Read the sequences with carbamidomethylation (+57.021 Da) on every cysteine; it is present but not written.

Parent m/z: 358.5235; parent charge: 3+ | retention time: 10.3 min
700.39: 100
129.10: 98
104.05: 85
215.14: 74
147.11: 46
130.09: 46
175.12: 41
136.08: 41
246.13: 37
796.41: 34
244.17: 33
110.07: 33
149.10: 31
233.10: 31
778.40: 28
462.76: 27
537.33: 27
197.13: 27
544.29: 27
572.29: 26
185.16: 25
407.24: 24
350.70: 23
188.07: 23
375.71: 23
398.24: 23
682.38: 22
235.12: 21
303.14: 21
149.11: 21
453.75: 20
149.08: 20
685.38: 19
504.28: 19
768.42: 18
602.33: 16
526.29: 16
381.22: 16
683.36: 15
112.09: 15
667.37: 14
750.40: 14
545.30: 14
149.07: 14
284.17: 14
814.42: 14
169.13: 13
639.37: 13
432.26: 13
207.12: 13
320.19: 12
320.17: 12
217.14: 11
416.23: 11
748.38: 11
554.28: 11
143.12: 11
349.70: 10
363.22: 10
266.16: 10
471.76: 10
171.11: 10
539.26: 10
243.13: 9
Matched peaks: 104.05 imm. M, 110.07 imm. H, 112.09 imm. R-NH3, 129.10 y1-H2O, 130.09 y1-NH3, 136.08 imm. Y, 147.11 y1, 233.10 a2, 266.16 y2-H2O, 284.17 y2, 350.70 y5 2+, 363.22 y3-H2O, 381.22 y3, 407.24 y6 2+, 462.76 y7-H2O 2+, 471.76 y7 2+, 537.33 y4, 554.28 internal YRPH, 683.36 y5-NH3, 700.39 y5
Top hit: MEIYRPHK
Confidence: 99%
Runners-up: none found
Elemental formula: C48H76N14O12S | Calculated mass: 1072.5488 Da | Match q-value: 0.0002 | Observed mass: 1072.549 Da | Order not shown by the fragments: none

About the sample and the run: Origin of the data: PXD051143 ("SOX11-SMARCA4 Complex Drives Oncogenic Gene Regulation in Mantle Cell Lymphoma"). The sample comes from Homo sapiens. The sample: strain: JVM2; material: nuclear protein extract; genotype: BioID2 only (control); treatment: doxycycline 0.1 ug/mL and biotin 50 uM; time: 24 h; extract: streptavidin pull-down of biotinylated proteins. Digestion enzyme: trypsin. Acquisition details: instrument Orbitrap Fusion Lumos, fragmentation HCD.